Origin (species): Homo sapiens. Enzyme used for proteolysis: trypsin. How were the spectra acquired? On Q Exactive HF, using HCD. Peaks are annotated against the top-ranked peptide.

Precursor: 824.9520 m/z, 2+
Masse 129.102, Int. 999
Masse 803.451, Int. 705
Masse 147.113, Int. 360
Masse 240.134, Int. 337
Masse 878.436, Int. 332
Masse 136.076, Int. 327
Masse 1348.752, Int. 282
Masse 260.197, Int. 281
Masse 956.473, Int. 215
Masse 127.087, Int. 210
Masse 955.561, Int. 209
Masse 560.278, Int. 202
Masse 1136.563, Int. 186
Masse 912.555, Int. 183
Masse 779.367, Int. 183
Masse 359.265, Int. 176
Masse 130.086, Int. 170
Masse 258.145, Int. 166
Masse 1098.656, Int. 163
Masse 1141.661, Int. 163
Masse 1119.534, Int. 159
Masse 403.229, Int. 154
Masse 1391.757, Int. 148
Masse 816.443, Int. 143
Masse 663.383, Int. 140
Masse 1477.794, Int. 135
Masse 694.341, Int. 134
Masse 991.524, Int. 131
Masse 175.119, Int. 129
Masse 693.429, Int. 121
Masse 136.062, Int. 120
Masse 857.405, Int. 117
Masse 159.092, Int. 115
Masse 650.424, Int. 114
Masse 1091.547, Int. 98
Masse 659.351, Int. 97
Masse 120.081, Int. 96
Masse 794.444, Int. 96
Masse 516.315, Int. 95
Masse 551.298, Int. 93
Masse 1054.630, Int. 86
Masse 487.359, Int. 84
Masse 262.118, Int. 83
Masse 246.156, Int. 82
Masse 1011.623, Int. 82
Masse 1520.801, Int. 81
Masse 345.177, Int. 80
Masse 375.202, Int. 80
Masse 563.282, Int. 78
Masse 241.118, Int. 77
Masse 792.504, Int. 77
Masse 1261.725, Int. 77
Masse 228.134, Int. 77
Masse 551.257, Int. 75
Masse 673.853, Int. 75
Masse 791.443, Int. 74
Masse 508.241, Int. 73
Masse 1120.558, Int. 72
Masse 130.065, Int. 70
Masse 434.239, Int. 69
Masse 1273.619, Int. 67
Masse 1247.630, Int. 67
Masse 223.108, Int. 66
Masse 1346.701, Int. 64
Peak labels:
  147.113 y1
  260.197 y2
  359.265 y3
  693.429 y5
  792.504 y6
  955.561 y7
  1054.630 y8
  1141.661 y9
  1391.757 y11
  1520.801 y12
  258.145 b2
  345.177 b3
  508.241 b4
  694.341 b6
  857.405 b7
  956.473 b8
  1119.534 b9
  129.102 y1-H2O
  130.086 y1-NH3
  240.134 b2-H2O
  241.118 b2-NH3
  1273.619 b10-NH3
  1091.547 a9
  816.443 p-NH3^2
  434.239 VYK[Carbamyl] internal
  136.076 imm Y
Candidates: {"KESYSVYVYK[Carbamyl]VLK": "fairly high"}
Modified residues: carbamylation on K10; Calculated monoisotopic mass: 1647.8872 Da; Error: +1.4 ppm; Matched intensity: 49%; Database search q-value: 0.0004; Observed mass: 1647.889 Da